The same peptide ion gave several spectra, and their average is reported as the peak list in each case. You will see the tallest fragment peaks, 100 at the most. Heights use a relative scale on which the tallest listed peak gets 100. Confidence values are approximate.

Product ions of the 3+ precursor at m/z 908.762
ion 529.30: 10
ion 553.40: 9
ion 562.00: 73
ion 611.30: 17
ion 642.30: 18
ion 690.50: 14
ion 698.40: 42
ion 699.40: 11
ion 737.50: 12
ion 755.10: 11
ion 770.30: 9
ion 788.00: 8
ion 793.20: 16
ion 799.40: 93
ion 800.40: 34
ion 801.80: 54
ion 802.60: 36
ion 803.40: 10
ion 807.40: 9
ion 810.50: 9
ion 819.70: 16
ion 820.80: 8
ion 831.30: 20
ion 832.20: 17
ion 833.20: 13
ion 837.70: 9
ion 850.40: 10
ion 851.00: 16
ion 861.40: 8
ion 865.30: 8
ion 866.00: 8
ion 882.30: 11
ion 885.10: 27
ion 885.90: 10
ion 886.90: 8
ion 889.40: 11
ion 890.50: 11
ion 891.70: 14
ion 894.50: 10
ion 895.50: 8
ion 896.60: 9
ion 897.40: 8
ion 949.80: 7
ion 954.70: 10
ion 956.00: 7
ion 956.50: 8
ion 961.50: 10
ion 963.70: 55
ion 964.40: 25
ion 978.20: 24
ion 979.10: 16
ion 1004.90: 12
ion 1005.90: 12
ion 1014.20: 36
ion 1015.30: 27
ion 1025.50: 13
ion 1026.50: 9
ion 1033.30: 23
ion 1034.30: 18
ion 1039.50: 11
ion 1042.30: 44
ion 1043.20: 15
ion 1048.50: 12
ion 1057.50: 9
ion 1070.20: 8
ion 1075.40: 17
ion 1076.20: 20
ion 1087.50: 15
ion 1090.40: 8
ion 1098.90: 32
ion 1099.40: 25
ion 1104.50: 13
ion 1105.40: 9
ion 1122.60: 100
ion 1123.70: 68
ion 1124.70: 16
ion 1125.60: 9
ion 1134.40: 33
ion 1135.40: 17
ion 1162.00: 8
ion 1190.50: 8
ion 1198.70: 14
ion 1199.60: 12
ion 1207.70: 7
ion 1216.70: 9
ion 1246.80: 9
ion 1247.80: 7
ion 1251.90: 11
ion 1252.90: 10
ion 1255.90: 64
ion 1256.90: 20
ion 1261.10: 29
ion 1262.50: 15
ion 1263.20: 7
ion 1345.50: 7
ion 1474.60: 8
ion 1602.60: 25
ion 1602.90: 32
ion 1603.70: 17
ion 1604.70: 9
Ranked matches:
  DVNEAIQWMEEKEPLLTSEDYGK: firm, 99%
Chemical formula: C119H182N28O43S | Calculated monoisotopic mass: 2723.2636 Da | Cleavages seen: 16 of 22 | Order not shown by the fragments: D1-V2, N3-E4, E19-Y21, G22-K23
Labelled peaks:
m/z 529.30: b5
m/z 562.00: y10^2
m/z 611.30: y5
m/z 642.30: b6
m/z 690.50: y12^2
m/z 698.40: y6
m/z 699.40: y6 isotope
m/z 737.50: b12^2
m/z 755.10: y13^2
m/z 770.30: b7
m/z 799.40: y7
m/z 800.40: y7 isotope
m/z 801.80: b13^2
m/z 819.70: y14^2
m/z 850.40: b14^2
m/z 885.10: y15^2
m/z 894.50: y8-H2O
m/z 954.70: b16-H2O^2
m/z 956.50: b8
m/z 963.70: b16^2
m/z 978.20: y16^2
m/z 1014.20: b17^2
m/z 1025.50: y9
m/z 1026.50: y9 isotope
m/z 1042.30: y17^2
m/z 1057.50: b18^2
m/z 1087.50: b9
m/z 1098.90: y18^2
m/z 1122.60: y10
m/z 1123.70: y10 isotope
m/z 1134.40: y19^2
m/z 1198.70: y20^2 or b10-H2O
m/z 1216.70: b10
m/z 1255.90: y21^2
m/z 1261.10: b21^2
m/z 1345.50: b11
m/z 1602.90: b13

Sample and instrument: In terms of species, the sample is from Rattus norvegicus. The experiment used CID for fragmentation. Fragment masses are of low resolution, good to about 0.5 m/z.